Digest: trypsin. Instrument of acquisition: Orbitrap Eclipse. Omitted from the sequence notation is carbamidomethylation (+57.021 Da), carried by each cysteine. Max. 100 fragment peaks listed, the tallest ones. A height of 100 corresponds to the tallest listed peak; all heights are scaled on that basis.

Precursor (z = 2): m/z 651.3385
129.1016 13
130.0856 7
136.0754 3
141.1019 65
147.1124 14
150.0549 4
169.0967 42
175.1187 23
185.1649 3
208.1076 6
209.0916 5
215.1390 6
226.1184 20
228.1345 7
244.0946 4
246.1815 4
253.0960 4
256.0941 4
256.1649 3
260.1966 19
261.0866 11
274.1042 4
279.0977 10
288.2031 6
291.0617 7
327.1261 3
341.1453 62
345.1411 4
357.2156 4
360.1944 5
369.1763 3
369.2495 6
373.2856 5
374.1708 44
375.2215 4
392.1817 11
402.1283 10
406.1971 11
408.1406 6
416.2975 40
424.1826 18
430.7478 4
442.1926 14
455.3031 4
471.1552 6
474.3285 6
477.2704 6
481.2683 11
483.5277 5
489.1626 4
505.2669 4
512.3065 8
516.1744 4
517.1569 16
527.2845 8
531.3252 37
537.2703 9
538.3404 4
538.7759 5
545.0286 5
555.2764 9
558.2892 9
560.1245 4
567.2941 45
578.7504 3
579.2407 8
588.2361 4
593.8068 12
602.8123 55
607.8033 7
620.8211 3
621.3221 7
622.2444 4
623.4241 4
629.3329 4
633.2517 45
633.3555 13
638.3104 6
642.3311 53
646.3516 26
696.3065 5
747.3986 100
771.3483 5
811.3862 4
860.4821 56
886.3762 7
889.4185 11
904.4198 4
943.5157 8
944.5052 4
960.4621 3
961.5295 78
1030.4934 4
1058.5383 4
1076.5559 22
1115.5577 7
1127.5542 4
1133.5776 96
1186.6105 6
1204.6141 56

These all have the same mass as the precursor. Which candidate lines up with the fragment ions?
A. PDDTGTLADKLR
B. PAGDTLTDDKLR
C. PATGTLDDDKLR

(B)

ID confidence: very high, 99%
Identified fragments:
y1: 175.1187
y2: 288.2031
y3: 416.2975
y4: 531.3252
y5: 646.3516
y6: 747.3986
y7: 860.4821
y7^2: 430.7478
y8: 961.5295
y8^2: 481.2683
y9: 1076.5559
y10: 1133.5776
y10^2: 567.2941
y11: 1204.6141
y11^2: 602.8123
b2: 169.0967
b3: 226.1184
b4: 341.1453
b5: 442.1926
b6: 555.2764
b8: 771.3483
b9: 886.3762
b11: 1127.5542
y8-18: 943.5157
y8-17: 944.5052
y9-18: 1058.5383
y10-18: 1115.5577
y10-18^2: 558.2892
y11-18: 1186.6105
y11-18^2: 593.8068
b3-18: 208.1076
b5-18: 424.1826
b6-18: 537.2703
b7-18: 638.3104
a2: 141.1019
a6: 527.2845
p-18^2: 642.3311
TL internal: 215.1390
AGD internal: 244.0946
GDT-18 internal: 256.0941
GDT internal: 274.1042
AGDT internal: 345.1411
DKL internal: 357.2156